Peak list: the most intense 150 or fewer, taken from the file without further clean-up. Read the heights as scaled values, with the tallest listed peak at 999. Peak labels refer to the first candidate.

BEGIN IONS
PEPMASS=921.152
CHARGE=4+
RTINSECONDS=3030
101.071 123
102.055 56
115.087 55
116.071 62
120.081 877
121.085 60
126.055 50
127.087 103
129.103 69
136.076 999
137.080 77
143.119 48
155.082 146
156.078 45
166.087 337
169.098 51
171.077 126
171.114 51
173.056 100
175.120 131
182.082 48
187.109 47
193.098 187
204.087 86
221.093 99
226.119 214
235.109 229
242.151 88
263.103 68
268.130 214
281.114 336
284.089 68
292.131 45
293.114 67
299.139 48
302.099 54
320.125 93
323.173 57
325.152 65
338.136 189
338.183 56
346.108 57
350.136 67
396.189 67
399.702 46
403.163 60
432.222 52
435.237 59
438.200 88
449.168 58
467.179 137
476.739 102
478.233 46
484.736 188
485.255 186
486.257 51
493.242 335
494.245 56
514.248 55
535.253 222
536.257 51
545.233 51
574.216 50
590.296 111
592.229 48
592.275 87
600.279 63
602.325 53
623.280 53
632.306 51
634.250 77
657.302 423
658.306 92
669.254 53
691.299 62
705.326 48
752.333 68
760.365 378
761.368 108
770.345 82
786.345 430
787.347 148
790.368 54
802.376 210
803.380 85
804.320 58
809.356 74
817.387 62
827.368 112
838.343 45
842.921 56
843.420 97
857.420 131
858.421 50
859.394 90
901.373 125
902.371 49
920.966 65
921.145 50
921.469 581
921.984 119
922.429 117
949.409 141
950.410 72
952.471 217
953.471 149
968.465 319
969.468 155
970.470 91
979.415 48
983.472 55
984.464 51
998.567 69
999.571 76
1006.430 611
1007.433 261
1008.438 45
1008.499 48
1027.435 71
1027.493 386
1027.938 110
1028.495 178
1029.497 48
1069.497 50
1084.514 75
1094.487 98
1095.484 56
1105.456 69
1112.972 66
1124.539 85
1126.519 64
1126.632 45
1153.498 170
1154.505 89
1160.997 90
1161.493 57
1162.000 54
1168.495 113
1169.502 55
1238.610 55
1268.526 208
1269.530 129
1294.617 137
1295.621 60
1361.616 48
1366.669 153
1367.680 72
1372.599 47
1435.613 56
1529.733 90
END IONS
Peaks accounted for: 175.12 (y1+ +R), 338.18 (y2+ +Y), 485.26 (y3+ +F), 600.28 (y4+ +D), 657.30 (y5+ +G), 786.35 (y6+ +E), 949.41 (y7+ +Y), 1006.43 (y8+ +G), 1153.50 (y9+ +F), 1268.53 (y10+ +D), 1027.44 (y19++), 1161.00 (y22++ +P[+15.9949]PG), 545.23 (b6+), 770.35 (b9+ +GPA), 827.37 (b10+ +G), 1094.49 (b13+ +PP[+15.9949]G), 1361.62 (b16+ +P[+15.9949]PG), 292.13 (y4-NH3++), 752.33 (b9-H2O+), 809.36 (b10-H2O+), 226.12 (internal-GPA), 268.13 (internal-GPP[+15.9949]), 284.09 (internal-EGD-H2O), 299.14 (internal-GPSG), 302.10 (internal-EGD), 320.13 (internal-DFG), 323.17 (internal-PAGP), 325.15 (internal-GPP[+15.9949]G), 350.14 (internal-GYE), 438.20 (internal-P[+15.9949]GP[+15.9949]PG), 449.17 (internal-EGDF), 478.23 (internal-PP[+15.9949]GP[+15.9949]P), 493.24 (internal-PAGPP[+15.9949]G), 535.25 (internal-PP[+15.9949]GP[+15.9949]PG), 101.07 (Q immonium), 102.06 (E immonium), 120.08 (F immonium), 136.08 (Y immonium), 121.09 (F immonium isotope), 137.08 (Y immonium isotope), 486.26 (y3+ isotope), 494.25 (internal-PAGPP[+15.9949]G isotope), 536.26 (internal-PP[+15.9949]GP[+15.9949]PG isotope), 658.31 (y5+ isotope), 787.35 (y6+ isotope), 950.41 (y7+ isotope), 1007.43 (y8+ isotope), 1008.44 (y8+ 2nd isotope), 1027.94 (y19++ isotope), 1095.48 (b13+ isotope), 1154.51 (y9+ isotope), 1161.49 (y22++ isotope), 1162.00 (y22++ 2nd isotope), 1269.53 (y10+ isotope)
What it could be:
1. GSQGSQGPAGPP[+15.9949]GP[+15.9949]PGP[+15.9949]PGPP[+15.9949]GPSGGGYDFGYEGDFYR [0.10]
2. GSQGSQGPAGP[+15.9949]PGP[+15.9949]PGPP[+15.9949]GPP[+15.9949]GPSGGGYDFGYEGDFYR [0.10]
3. GSQGSQGPAGP[+15.9949]PGPP[+15.9949]GP[+15.9949]PGPP[+15.9949]GPSGGGYDFGYEGDFYR [0.10]
4. anything else [0.70]
The peaks do not settle the modification site.

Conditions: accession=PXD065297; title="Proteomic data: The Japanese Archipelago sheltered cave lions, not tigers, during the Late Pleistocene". Recorded for this sample: organism: Panthera tigris; material: bone; setting: modern museum specimen; extract: ammonium bicarbonate extraction, trypsin digestion. Peptides were produced with trypsin as the protease. These are HCD spectra acquired on Orbitrap Exploris 480.